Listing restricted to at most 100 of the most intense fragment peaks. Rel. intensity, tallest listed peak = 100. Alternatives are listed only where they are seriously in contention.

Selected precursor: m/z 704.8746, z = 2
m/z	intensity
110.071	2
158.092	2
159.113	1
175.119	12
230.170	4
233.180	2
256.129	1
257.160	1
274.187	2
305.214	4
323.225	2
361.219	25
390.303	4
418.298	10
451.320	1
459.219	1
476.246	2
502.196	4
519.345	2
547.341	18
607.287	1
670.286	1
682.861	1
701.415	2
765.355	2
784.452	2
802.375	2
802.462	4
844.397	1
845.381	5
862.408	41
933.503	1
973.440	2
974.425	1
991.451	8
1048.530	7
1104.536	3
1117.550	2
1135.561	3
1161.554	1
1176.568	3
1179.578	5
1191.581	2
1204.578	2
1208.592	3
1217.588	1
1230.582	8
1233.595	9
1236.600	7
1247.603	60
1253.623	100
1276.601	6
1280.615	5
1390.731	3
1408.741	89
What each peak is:
parent	1408.74
y(8)	862.41
y(3)	361.22
b(2)	547.34
y(1)	175.12
b(1)	418.30
y(9)	991.45
b(7)	1048.53
y(8)-NH3	845.38
cleaved tag	305.21
b(5)	802.46
int. PGTMD	502.20
a(1)	390.30
b(8)	1135.56
a(2)	519.35
b(4)	701.42
y(1)-NH3	158.09
y(9)-H2O	973.44
b(8)-H2O	1117.55
b(5)-H2O	784.45
y(7)	765.36
y(2)	274.19
y(4)	476.25
y(8)-H2O	844.40
y(4)-NH3	459.22
y(2)-NH3	257.16
b(6)	933.50
y(9)-NH3	974.43
y(5)	607.29
int. PGT	256.13
Matches:
* (tmtpro)-LEPGTMDSVR, very strong
Modifications: a TMTpro tag on the N-terminus; Chemical formula: C53[13C]7H102N14[15N]2O20S; Calculated mass: 1407.7353 Da; Share of listed intensity explained: 53%; Bond coverage: 9 of 9; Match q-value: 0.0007; Precursor neutral mass: 1407.735 Da; Stretches of unproven order: none

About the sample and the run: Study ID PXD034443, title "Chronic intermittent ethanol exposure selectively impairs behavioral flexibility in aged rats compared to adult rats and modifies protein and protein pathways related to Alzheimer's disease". The specimen is from Rattus norvegicus. The sample: material: hippocampus; time: young adult (8 weeks old at start); tmt mix: ethanol gavage and water gavage rats; fraction: 18. Proteins were cut into peptides with trypsin. Recorded on Q Exactive HF.